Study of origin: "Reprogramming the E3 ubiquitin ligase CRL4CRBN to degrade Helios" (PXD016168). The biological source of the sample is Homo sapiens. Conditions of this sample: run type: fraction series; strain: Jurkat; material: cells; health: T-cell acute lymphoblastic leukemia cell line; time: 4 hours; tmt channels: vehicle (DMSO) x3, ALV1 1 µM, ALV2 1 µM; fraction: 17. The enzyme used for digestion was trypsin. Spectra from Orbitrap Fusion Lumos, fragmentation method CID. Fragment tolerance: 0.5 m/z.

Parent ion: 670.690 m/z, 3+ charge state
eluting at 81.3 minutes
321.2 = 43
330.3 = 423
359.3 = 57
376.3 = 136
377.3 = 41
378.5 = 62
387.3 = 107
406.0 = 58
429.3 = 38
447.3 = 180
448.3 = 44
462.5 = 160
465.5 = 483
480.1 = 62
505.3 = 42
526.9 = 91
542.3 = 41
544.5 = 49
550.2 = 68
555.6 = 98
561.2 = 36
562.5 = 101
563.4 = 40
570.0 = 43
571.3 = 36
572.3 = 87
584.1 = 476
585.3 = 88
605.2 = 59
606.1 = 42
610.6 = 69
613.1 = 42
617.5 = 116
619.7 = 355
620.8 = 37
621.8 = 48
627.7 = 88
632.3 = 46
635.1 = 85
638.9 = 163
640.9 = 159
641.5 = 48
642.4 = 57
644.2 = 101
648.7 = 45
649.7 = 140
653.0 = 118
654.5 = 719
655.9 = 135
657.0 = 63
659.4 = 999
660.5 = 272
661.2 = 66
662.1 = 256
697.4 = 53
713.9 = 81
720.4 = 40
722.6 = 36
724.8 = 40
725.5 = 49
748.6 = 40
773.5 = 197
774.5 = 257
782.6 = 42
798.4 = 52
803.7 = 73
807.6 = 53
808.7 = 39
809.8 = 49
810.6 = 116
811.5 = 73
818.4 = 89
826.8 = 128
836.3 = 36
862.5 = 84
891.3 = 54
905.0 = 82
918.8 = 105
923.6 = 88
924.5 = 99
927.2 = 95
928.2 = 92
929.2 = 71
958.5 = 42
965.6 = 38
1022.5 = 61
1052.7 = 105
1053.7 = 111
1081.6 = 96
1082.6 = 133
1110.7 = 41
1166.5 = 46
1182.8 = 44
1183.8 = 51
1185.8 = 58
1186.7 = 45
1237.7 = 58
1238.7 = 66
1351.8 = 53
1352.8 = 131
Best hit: HEIAVM(ox)LLEGGANPDAK(tmt), 99%
Calculated monoisotopic mass: 2009.0455 Da | Matched intensity: 41% | Cleavages seen: 12 of 16 | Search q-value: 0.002 | Organism: Homo sapiens
Peak annotations: 659.4 -> y4; 584.1 -> b11++; 330.3 -> y4++; 619.7 -> b12++; 660.5 -> y4 isotope; 773.5 -> y5 or b15-H2O++; 447.3 -> y2; 462.5 -> b8++; 376.3 -> y1; 810.6 -> b7; 387.3 -> y5++; 1052.7 -> b9; 562.5 -> y3; 555.6 -> b10++; 526.9 -> b9++; 923.6 -> b8; 811.5 -> b7 isotope; 550.2 -> b5; 1237.7 -> b12; 642.4 -> y4-NH3; 359.3 -> y1-NH3; 697.4 -> b6; 1351.8 -> b13; 1166.5 -> b11; 448.3 -> y2 isotope; 958.5 -> y8; 377.3 -> y1 isotope; 563.4 -> y3 isotope